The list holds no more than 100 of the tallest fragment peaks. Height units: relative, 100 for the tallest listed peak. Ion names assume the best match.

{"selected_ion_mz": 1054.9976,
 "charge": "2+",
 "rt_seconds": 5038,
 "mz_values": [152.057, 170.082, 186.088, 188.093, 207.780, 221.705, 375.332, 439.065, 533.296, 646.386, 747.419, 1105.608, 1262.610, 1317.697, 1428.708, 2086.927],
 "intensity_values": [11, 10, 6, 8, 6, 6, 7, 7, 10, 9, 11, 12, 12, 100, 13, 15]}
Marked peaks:
- y13, 1317.697
- y14-NH3, 1428.708
- y11, 1105.608
- y7, 747.419
- y5, 533.296
- y6, 646.386
- internal GQ, 186.088
Candidates, best first:
1. MMSGQEQPDSGTITLGETVK 90%
Backbone bonds with an ion: 5 of 19
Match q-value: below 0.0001
Neutral mass: 2107.981 Da
Order not fixed by the main ion series: M1-Q7, P8-D9, S10-I13, G16-K20

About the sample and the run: Sample organism: Salmonella enterica subsp. enterica serovar Typhimurium str. 14028S. Sample conditions: strain: 14028s (NCTC 12023); genotype: wild type; material: whole cell lysate; treatment: growth temperature 20 °C; medium: LB medium. enzyme=trypsin. The measurements were made on Q Exactive.